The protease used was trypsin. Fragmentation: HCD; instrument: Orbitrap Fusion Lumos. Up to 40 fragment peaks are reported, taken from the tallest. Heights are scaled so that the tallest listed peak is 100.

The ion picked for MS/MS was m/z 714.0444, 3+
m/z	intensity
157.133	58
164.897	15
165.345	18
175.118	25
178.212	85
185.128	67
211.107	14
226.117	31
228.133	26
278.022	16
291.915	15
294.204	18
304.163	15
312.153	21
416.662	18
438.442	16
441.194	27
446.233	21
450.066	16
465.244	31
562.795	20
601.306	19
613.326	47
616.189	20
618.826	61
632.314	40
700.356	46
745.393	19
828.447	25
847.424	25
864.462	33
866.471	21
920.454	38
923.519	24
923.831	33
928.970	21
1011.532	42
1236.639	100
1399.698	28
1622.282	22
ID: ALVQESIYPQFMEVVMKK - fairly confident
Modifications: none
Theoretical neutral mass: 2139.1108 Da
Error: +0.3 ppm
Intensity explained: 40%
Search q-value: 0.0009
Neutral mass: 2139.111 Da
Stretches of unproven order: A1-L2, Q4-I7, P9-Q10, M12-K18
Marked peaks:
a_2 157.133
b_2 185.128
y_10++ 618.826
y_11++ 700.356
y_7 864.462
y_15-NH3++ 920.454
y_15++ 928.970
y_8 1011.532
y_10 1236.639
y_11 1399.698